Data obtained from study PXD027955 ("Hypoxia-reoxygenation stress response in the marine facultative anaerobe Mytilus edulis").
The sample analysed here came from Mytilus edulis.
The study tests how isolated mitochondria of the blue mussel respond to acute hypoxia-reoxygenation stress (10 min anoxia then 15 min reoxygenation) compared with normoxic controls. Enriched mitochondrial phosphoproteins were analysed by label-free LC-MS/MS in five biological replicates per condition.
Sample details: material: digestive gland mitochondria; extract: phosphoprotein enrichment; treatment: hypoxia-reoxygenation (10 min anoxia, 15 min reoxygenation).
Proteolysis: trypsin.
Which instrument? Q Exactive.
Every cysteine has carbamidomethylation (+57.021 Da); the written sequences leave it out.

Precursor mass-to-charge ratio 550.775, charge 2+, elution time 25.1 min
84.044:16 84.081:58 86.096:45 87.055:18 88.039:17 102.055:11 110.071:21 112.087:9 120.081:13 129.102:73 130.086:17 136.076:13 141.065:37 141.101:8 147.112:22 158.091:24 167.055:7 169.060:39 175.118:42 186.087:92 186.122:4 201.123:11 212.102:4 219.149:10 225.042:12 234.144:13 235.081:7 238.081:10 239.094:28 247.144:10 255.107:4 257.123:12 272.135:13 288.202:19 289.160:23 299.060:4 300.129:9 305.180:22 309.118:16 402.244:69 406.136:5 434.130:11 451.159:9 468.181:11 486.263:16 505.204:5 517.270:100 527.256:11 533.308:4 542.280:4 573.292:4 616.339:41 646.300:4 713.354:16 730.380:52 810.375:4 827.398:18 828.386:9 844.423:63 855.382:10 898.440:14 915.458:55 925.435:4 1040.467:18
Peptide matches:
1. ANANNVDLNR (prob. 0.99)
Modified residues: none | Theoretical neutral mass: 1099.5370 Da | Share of listed intensity explained: 57% | Bonds covered: 8 of 9 | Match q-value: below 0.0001 | Species: Mytilus edulis | Measured neutral mass: 1099.535 Da | Order not shown by the fragments: A1-N2
Interpreted peaks:
Imm-L/I 86.096
Imm-N 87.055
Imm-D 88.039
Imm-R-NH3 112.087
a2 158.091
b2-NH3 169.060
y1 175.118
b2 186.087
b3 257.123
y2-NH3 272.135
y2 289.160
NAN internal 300.129
y3 402.244
b5-NH3 468.181
y4 517.270
y5 616.339
y6-NH3 713.354
y6 730.380
y7-NH3 827.398
y7 844.423
y8-NH3 898.440
y8 915.458